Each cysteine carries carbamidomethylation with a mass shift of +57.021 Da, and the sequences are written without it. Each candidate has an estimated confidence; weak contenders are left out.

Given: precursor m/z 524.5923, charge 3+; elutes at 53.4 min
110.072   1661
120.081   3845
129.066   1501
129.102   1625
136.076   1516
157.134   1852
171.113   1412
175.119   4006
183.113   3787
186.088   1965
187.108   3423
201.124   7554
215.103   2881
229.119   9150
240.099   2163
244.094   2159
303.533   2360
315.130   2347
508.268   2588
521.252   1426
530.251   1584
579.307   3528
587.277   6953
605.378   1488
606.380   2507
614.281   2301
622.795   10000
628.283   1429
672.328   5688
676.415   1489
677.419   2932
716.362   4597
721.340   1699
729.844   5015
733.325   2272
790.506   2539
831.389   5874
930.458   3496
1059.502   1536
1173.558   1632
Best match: LDVANEVDHAFWR (high)
Share of listed intensity explained: 76%
Bonds covered: 11 of 12
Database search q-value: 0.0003
Protein match: Glycosidase (DFP98_13632, A0A3D9I6T0)
Location: 323-335
Order not shown by the fragments: F11-W12
Peak assignments: imm H = 110.072 | imm F = 120.081 | int. VA = 171.113 | y1 = 175.119 | int. AN = 186.088 | int. DV-CO = 187.108 | a2 = 201.124 | int. DV = 215.103 | b2 = 229.119 | int. NE = 244.094 | int. ANE = 315.130 | y3 = 508.268 | y8-H2O^2 = 521.252 | y8^2 = 530.251 | y4 = 579.307 | y9^2 = 587.277 | y10-NH3^2 = 614.281 | y10^2 = 622.795 | y11^2 = 672.328 | y5 = 716.362 | y12^2 = 729.844 | y6 = 831.389 | y7 = 930.458 | y8 = 1059.502 | y9 = 1173.558

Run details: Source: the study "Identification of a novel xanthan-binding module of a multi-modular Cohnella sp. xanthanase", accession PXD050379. The sample originates from Cohnella sp. The sample: strain: 56 VKM B-36720; genome: JAZDQE000000000; material: culture supernatant (secretome); extract: in-gel tryptic digest. Proteins were digested with trypsin. Instrument: Q Exactive HF; fragmentation: HCD.